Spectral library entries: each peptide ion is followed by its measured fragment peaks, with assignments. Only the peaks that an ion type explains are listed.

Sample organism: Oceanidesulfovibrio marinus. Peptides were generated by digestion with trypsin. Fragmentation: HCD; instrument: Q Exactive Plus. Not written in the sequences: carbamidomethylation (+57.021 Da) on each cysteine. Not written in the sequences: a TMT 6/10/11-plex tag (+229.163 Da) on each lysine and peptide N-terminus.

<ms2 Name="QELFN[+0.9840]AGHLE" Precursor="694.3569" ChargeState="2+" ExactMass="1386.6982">
<moz>110.071 120.081 167.093 195.087 230.170 251.150 261.144 266.124 358.228 398.202 455.224 487.271 526.262 564.287 600.355 620.831 641.287 685.345 747.423 862.450 933.487 990.508</moz>
<relInt>100 6 22 9 22 7 6 9 4 10 6 9 10 36 11 5 5 5 14 23 15 35</relInt>
<annotation>"immonium H" "immonium F" "GH-CO internal" "GH internal" "intact tag" "HL internal" "y2" "AGH internal" "b1" "y3" "y4" "b2" "y5" "b8(2+)" "b3" "b9(2+)" "y6" "precursor-H2O(2+)" "b4" "b5" "b6" "b7"</annotation>
</ms2>
Conf.: 99%